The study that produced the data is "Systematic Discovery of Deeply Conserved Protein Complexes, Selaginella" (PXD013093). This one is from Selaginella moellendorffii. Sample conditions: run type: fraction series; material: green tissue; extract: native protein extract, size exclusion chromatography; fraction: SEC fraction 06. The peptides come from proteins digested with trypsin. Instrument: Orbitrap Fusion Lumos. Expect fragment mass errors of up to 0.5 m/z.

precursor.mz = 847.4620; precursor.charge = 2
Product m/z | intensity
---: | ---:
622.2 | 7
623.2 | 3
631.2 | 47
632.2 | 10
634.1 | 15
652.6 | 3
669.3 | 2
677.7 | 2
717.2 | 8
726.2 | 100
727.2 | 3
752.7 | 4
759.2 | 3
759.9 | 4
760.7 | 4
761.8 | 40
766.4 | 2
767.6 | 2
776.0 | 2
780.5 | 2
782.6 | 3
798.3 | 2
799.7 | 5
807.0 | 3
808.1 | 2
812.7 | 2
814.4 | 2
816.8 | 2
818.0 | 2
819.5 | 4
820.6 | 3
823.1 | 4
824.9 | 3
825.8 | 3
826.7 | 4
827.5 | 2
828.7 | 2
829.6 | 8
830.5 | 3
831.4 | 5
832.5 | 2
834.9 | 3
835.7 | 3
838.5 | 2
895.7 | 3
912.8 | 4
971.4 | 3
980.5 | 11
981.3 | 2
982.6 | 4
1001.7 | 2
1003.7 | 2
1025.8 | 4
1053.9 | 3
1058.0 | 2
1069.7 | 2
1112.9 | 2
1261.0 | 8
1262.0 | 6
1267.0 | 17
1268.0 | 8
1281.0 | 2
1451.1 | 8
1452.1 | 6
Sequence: TAAPSPGSLLFSSAFLK (high, 99%)
Molecular formula: C79H124N18O23; Error: +0.5 ppm; Explained intensity: 48%; Bond coverage: 8 of 16; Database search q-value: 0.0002; Precursor neutral mass: 1692.909 Da; Order taken from the database: T1-A2, P4-S5, P6-G7, S12-K17
Fragment ions:
y6 652.6
y7 +F 799.7
y8 +L 912.8
y9 +L 1025.8
y10 +S 1112.9
y12 +PG 1267.0
y12^2+ 634.1
y14 +PS 1451.1
y14^2+ 726.2
y15^2+ +A 761.8
y12 iso1 1268.0
y14 iso1 1452.1